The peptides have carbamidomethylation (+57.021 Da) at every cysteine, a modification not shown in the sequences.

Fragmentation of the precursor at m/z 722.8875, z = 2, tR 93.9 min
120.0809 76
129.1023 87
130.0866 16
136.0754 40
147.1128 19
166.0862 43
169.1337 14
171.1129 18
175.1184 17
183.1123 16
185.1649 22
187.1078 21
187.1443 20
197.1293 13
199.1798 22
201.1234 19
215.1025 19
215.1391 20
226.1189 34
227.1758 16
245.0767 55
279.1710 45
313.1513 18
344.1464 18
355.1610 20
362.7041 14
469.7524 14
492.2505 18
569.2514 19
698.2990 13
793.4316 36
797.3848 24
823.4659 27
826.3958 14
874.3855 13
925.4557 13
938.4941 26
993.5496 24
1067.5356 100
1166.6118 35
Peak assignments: 120.0809 imm(F), 166.0862 y1, 279.1710 y2, 344.1464 internal VDE, 355.1610 internal PEQ, 362.7041 b7++, 469.7524 b9++, 698.2990 internal PEQVDE, 823.4659 b8, 938.4941 b9, 1067.5356 b10, 1166.6118 b11
Proposed sequence: AGIKPEQVDEVIF [0.99]
Mods: none
Chemical formula: C66H105N15O21
Precursor mass error: -0.3 ppm
Bond coverage: 6 of 12
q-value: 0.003
Neutral mass: 1443.760 Da
Termini: one end was not made by the enzyme
Residues whose order the peaks leave open: A1-Q7

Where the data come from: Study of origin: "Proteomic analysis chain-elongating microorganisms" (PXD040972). The digesting enzyme was trypsin. Measured on Q Exactive (HCD).